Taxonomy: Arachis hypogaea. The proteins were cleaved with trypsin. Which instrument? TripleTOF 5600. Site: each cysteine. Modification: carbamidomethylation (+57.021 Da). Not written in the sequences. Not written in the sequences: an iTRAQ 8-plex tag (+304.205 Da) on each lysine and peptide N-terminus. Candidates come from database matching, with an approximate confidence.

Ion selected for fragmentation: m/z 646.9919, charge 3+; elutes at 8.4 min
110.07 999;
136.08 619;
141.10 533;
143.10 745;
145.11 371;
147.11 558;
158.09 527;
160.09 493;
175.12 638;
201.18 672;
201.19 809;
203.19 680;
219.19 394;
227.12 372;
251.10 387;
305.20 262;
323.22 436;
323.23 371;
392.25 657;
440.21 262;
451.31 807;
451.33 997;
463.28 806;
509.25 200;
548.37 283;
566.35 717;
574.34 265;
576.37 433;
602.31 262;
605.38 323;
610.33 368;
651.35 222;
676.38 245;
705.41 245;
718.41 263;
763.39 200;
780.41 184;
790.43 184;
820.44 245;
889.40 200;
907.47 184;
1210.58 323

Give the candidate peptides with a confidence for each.
SAIEN[Deamidated]STSDYDK - 99%

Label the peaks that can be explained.
136.08 [immonium Y] | 392.25 [b1] | 463.28 [b2] | 548.37 [a3] | 566.35 [y2] | 576.37 [b3] | 705.41 [b4] | 820.44 [b5] | 907.47 [b6] | 1210.58 [b9]

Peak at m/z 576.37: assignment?
The peak at m/z 576.37 is assigned to b3, which represents the first 3 residues (SAI), charge 1+.